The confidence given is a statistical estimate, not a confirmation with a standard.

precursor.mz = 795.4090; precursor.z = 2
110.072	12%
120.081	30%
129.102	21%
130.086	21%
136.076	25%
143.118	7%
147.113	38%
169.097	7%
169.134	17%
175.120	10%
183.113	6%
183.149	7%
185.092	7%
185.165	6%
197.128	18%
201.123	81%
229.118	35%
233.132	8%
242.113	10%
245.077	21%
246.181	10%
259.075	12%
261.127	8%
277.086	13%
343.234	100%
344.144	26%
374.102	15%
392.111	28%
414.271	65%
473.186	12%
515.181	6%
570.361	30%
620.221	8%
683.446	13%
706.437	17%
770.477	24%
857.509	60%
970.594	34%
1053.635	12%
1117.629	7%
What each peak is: 147.113 -> y1 +K; 246.181 -> y2 +V; 343.234 -> y3 +P; 414.271 -> y4 +A; 570.361 -> y6 +GV; 683.446 -> y7 +L; 770.477 -> y8 +S; 857.509 -> y9 +S; 970.594 -> y10 +L; 1117.629 -> y11 +M[Oxidation]; 229.118 -> b2 +DL; 344.144 -> b3 +D; 473.186 -> b4 +E; 620.221 -> b5 +M[Oxidation]; 129.102 -> y1-H2O; 130.086 -> y1-NH3; 1053.635 -> y11-CH4SO; 201.123 -> a2; 169.097 -> AP internal; 169.134 -> PV-CO internal; 197.128 -> PV internal; 233.132 -> M[Oxidation]L-CO internal; 245.077 -> DE internal; 259.075 -> EM[Oxidation]-H2O internal; 261.127 -> M[Oxidation]L internal; 277.086 -> EM[Oxidation] internal; 374.102 -> DEM[Oxidation]-H2O internal; 392.111 -> DEM[Oxidation] internal
What it could be:
1) DLDEM[Oxidation]LSSLGVAPVK (prob. 99%)
Modified residues: oxidation on M5 | Share of listed intensity explained: 84% | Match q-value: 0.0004 | Residues whose order the peaks leave open: D1-L2, G10-V11

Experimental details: Organisms in this study: Spodoptera frugiperda and Trichoplusia ni. Sample conditions: strain: Sf21; material: cells; extract: tryptic peptides, high pH reversed-phase prefractionated; method: MaxQuant Andromeda peak list, HCD FTMS. Digestion enzyme: trypsin. Processing: isotope clusters collapsed and converted to charge 1; other peaks left as measured.